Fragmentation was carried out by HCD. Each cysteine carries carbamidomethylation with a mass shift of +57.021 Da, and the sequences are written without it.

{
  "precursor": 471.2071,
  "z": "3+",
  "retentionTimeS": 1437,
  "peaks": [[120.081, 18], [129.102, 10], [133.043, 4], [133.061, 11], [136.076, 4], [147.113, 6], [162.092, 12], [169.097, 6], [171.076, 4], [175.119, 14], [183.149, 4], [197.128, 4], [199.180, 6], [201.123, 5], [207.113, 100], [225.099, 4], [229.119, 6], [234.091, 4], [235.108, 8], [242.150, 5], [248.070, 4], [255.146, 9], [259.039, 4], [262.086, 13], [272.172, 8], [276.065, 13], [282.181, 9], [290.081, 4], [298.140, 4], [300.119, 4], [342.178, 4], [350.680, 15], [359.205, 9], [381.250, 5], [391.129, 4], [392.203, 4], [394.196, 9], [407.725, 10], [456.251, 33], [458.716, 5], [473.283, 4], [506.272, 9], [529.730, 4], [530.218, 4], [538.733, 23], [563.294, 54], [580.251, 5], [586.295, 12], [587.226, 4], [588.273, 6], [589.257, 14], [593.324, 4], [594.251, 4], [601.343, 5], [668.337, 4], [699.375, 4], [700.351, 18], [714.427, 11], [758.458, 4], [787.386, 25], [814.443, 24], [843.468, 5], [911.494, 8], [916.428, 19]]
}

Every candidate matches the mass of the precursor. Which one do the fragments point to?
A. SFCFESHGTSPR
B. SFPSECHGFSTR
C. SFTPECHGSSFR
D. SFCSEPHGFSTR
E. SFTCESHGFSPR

Select E (SFTCESHGFSPR). Matched b and y ions stand at 5 for A, 3 for B, 4 for C, 3 for D and 14 for E.

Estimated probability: 99%
Annotated peaks: 175.119 y1 | 272.172 y2 | 359.205 y3 | 506.272 y4 | 563.294 y5 | 700.351 y6 | 350.680 y6 2+ | 787.386 y7 | 394.196 y7 2+ | 916.428 y8 | 458.716 y8 2+ | 538.733 y9 2+ | 589.257 y10 2+ | 235.108 b2 | 255.146 y2-NH3 | 342.178 y3-NH3 | 529.730 y9-H2O 2+ | 530.218 y9-NH3 2+ | 580.251 y10-H2O 2+ | 207.113 a2 | 225.099 int. SH | 234.091 int. TC-CO | 262.086 int. TC | 290.081 int. CE | 391.129 int. TCE | 120.081 immonium F | 133.043 immonium C(cam)